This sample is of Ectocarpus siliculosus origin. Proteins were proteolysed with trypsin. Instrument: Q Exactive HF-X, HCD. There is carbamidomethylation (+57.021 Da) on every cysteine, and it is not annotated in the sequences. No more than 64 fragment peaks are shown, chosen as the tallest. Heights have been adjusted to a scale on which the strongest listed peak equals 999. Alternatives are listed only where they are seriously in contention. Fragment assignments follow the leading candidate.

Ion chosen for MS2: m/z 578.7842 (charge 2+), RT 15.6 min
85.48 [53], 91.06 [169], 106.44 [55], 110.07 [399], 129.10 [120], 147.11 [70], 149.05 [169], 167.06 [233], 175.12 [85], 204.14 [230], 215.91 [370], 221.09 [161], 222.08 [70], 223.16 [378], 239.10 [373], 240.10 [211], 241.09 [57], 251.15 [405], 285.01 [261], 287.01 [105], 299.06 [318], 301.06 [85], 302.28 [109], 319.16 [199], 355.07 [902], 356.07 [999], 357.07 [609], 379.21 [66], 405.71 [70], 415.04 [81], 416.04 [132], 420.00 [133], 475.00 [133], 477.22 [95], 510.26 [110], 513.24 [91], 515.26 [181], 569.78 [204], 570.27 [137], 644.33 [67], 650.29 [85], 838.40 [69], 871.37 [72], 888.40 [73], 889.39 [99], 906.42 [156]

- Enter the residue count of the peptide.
  10 residues in total.

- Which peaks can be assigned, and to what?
  y1 +K = 147.11 | y2 +G = 204.14 | y3 +N[Deamidated] = 319.16 | y5 +GH = 513.24 | y8 +QQH = 906.42 | y9(2+) +L = 510.26 | b2 +HL = 251.15 | b3 +Q = 379.21 | b5 +QH = 644.33 | b8(2+) +GHN[Deamidated] = 477.22 | y1-H2O = 129.10 | y8-NH3 = 889.39 | a2 = 223.16 | prec-H2O(2+) = 569.78 | prec-NH3(2+) = 570.27 | immonium H = 110.07

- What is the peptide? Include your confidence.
  HLQQHGHN[Deamidated]GK
How sure: 0.99
Lower-ranked matches: none found

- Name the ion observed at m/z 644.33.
  Identity of m/z 644.33: b5 - the first 5 residues (HLQQH), charge 1+.

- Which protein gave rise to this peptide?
  RNA helicase (Esi_0104_0010, D7FGZ5), residues 364 to 373.

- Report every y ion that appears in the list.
  y1, y2, y3, y5, y8 and y9.

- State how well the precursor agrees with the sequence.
  Expected m/z 578.7840; deviation +0.4 ppm.